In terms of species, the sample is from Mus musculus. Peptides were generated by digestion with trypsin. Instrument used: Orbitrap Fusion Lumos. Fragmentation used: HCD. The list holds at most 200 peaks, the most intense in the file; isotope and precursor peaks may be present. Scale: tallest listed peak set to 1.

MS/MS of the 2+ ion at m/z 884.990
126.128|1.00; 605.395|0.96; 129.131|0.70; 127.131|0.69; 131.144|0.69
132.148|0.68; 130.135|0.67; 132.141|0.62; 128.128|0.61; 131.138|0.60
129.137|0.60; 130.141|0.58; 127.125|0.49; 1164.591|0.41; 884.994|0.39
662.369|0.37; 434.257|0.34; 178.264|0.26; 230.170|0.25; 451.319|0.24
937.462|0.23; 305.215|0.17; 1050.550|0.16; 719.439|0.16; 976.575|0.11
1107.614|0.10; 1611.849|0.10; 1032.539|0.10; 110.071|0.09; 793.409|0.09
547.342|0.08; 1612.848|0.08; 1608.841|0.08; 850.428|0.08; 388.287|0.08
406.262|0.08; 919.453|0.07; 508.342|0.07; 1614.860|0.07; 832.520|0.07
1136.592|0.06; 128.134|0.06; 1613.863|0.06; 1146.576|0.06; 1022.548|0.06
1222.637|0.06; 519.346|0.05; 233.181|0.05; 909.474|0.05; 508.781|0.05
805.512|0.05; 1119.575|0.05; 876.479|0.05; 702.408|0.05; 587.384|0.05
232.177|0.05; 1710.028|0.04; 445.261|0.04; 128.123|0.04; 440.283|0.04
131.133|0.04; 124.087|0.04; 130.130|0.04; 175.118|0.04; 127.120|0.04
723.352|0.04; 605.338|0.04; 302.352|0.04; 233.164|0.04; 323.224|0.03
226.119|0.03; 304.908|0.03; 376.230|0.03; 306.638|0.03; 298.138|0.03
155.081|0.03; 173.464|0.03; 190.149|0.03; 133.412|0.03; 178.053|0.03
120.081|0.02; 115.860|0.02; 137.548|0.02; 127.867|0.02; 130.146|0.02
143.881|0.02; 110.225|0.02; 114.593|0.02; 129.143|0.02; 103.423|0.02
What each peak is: y1+ +K[+304.2071] at 451.319, y2+ +G at 508.342, y3+ +P at 605.395, y4+ +N at 719.439, y5+ +L at 832.520, y7+ +GS at 976.575, y8+ +M at 1107.614, y9+ +D at 1222.637, b1+ +[+304.2071]-E at 434.257, b2+ +I at 547.342, b3+ +D at 662.369, b4+ +M at 793.409, b5+ +G at 850.428, b6+ +S at 937.462, b7+ +L at 1050.550, b8+ +N at 1164.591, y3-H2O+ at 587.384, y4-NH3+ at 702.408, b6-H2O+ at 919.453, b7-H2O+ at 1032.539, b8-H2O+ at 1146.576, a1+ at 406.262, a2+ at 519.346, a7+ at 1022.548, a8+ at 1136.592, parent-NH3++ at 876.479, parent++ at 884.994, int PG at 155.081, tag ion at 305.215, tag reporter at 126.128, tag reporter at 127.120, tag reporter at 127.125, tag reporter at 127.131, tag reporter at 128.123, tag reporter at 128.128, tag reporter at 128.134, tag reporter at 129.131, tag reporter at 129.137, tag reporter at 129.143, tag reporter at 130.130, tag reporter at 130.135, tag reporter at 130.141, tag reporter at 130.146, tag reporter at 131.133, tag reporter at 131.138, tag reporter at 131.144, tag reporter at 132.141, tag reporter at 132.148
Assignment: [+304.2071]-EIDMGSLNPGK[+304.2071] [99%]
Modified residues: a TMTpro tag on the N-terminus and a TMTpro tag on K11; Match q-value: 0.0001; Protein match: Hexokinase-2 (Hk2, O08528); Location: 280-290; Order not fixed by the main ion series: none